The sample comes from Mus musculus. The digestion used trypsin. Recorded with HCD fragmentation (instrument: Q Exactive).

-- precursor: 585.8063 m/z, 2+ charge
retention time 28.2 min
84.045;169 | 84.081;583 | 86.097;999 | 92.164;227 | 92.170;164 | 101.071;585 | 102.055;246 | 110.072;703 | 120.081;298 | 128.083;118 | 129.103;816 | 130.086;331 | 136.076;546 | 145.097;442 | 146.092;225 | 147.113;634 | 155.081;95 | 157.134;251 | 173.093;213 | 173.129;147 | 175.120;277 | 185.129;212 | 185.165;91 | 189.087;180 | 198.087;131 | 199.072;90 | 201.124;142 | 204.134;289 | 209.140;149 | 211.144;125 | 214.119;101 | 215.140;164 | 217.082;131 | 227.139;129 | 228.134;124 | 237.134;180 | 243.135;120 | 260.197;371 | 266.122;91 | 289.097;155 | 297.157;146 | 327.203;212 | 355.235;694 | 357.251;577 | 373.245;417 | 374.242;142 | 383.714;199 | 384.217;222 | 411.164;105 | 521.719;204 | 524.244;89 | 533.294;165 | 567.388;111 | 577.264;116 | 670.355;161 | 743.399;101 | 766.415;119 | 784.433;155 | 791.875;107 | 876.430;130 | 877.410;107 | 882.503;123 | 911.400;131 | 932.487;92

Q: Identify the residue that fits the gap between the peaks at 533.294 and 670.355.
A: Measured gap 137.061 versus residue mass 137.059: a match to histidine (H).

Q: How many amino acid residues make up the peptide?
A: Peptide length = 10 residues.

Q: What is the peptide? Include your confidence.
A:
  [Carbamidomethyl]-AC[Carbamidomethyl]VIHGTDLK (probable)

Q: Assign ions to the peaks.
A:
y1	147.11
y2	260.20
y5	533.29
y6	670.36
y8	882.50
b2	289.10
b8	911.40
y1-H2O	129.10
y1-NH3	130.09
y7-NH3	766.42
y7-NH3++	383.71
a1	101.07
int(HGTD)	411.16
imm(K-NH3)	84.08
imm(L/I)	86.10
imm(H)	110.07

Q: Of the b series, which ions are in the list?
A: b2 and b8.

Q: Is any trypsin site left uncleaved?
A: Missed sites: 0.

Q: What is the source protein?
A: Sodium/potassium-transporting ATPase subunit alpha-3 (Atp1a3, Q6PIC6), residues 652 to 661.